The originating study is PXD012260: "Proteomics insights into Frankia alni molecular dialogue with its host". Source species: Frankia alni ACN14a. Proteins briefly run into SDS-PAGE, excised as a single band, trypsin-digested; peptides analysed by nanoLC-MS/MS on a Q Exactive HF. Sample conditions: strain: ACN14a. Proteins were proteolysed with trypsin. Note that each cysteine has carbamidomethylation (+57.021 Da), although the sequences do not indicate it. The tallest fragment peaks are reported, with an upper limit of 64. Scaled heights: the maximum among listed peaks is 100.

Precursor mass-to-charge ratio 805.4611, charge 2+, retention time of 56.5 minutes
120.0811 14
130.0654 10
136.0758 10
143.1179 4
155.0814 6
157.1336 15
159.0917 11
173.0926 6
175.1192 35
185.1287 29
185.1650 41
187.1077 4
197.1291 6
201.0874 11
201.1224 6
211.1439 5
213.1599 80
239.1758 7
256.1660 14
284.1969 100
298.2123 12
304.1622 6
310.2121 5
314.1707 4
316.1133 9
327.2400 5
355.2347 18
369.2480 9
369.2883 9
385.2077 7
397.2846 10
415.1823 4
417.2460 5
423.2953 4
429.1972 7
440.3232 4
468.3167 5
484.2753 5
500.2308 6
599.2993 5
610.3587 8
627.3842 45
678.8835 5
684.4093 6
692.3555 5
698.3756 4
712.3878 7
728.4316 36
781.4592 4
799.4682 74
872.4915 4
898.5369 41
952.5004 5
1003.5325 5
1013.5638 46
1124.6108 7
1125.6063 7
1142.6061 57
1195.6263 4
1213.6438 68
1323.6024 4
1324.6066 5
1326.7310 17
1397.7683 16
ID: VLALAEDVATPLLER (0.99)
Modifications: none; Calculated monoisotopic mass: 1608.9087 Da; Precursor error: -0.6 ppm; Intensity explained: 83%; Backbone bonds with an ion: 12 of 14; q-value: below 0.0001; Protein match: Polyphosphate kinase (ppk, Q0RDL0); Residues: 50-64; Neutral mass: 1608.908 Da
Annotation: 155.0814 (AT-H2O internal), 157.1336 (LA-CO internal), 173.0926 (AT internal), 175.1192 (y1), 185.1287 (LA internal), 185.1650 (a2), 201.0874 (AE internal), 211.1439 (PL internal), 213.1599 (b2), 256.1660 (ALA internal), 284.1969 (b3), 298.2123 (LAL internal), 304.1622 (y2), 314.1707 (LAE internal), 316.1133 (AED internal), 369.2480 (LALA internal), 369.2883 (a4), 385.2077 (ALAE internal), 397.2846 (b4), 415.1823 (AEDV internal), 417.2460 (y3), 429.1972 (LAED internal), 440.3232 (a5), 468.3167 (b5), 610.3587 (y5-NH3), 627.3842 (y5), 712.3878 (b7), 728.4316 (y6), 781.4592 (y7-H2O), 799.4682 (y7), 898.5369 (y8), 1013.5638 (y9), 1142.6061 (y10), 1195.6263 (y11-H2O), 1213.6438 (y11), 1326.7310 (y12), 1397.7683 (y13)